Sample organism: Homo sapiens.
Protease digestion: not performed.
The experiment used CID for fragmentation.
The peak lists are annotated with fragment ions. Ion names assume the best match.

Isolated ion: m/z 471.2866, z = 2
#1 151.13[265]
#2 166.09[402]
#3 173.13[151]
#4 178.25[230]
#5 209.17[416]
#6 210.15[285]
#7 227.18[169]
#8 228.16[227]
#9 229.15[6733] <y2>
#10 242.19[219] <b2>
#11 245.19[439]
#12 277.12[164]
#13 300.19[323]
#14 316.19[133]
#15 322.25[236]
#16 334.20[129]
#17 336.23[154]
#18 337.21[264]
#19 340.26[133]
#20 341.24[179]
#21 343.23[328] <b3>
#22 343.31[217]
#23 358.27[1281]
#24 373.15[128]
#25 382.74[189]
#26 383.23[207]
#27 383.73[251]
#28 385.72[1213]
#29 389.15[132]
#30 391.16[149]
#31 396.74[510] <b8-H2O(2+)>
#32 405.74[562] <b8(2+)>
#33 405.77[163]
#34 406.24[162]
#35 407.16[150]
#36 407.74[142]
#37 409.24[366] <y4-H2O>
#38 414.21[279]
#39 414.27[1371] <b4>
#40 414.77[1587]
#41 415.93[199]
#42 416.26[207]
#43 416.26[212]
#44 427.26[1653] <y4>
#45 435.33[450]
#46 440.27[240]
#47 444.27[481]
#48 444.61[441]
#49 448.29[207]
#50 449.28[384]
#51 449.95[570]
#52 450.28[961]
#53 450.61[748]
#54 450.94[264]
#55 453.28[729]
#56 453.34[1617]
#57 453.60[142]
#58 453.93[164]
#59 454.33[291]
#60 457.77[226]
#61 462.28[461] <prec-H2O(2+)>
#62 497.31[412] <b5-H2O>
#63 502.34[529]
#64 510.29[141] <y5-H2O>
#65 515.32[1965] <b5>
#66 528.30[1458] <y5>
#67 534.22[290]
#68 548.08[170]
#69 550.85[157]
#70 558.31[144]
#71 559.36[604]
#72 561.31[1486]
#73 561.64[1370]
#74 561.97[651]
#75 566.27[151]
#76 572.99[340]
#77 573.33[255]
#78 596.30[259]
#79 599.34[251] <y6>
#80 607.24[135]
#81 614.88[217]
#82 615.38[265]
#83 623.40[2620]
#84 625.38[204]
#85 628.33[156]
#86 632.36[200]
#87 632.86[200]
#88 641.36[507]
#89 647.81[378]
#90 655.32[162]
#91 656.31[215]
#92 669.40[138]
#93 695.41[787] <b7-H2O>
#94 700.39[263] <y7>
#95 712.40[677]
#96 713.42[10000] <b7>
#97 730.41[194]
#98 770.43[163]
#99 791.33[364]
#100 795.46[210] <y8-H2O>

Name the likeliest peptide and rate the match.
KLTATPTPL 0.99